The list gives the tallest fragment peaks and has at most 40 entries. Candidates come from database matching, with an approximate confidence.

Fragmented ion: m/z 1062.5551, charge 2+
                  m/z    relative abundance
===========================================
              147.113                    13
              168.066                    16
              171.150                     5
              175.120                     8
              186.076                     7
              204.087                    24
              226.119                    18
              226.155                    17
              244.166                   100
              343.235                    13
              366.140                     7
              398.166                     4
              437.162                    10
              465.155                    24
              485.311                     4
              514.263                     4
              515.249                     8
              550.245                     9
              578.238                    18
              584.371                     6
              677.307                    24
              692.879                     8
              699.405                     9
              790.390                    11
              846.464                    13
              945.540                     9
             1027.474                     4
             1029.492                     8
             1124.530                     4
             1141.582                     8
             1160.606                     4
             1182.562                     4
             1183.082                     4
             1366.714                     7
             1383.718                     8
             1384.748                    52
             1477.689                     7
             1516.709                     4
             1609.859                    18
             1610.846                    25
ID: VVNN(+0.98)SPQPQ(+0.98)NVVFDVQIPK - doubtful / VVN(+0.98)NSPQPQ(+0.98)NVVFDVQIPK - doubtful / VVNNSPQ(+0.98)PQ(+0.98)NVVFDVQIPK - doubtful / VVNN(+0.98)SPQPQN(+0.98)VVFDVQIPK - doubtful
Localization is not certain.
Measured neutral mass: 2123.096 Da
Labelled peaks for the leading candidate: 147.11 y1, 171.15 a2, 226.12 internal-PQ, 226.16 y2-H2O, 244.17 y2, 485.31 y4, 515.25 b5, 584.37 y5, 692.88 y12²⁺, 699.41 y6, 846.46 y7, 945.54 y8, 1384.75 y12, 1609.86 y14

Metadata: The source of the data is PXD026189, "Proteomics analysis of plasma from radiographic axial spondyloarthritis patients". The sample was sourced from Homo sapiens. Conditions of this sample: material: depleted plasma; treatment: adalimumab; clinical group: axial spondyloarthritis, non-responder. Enzymatic digestion was performed using trypsin. Acquired on Q Exactive HF.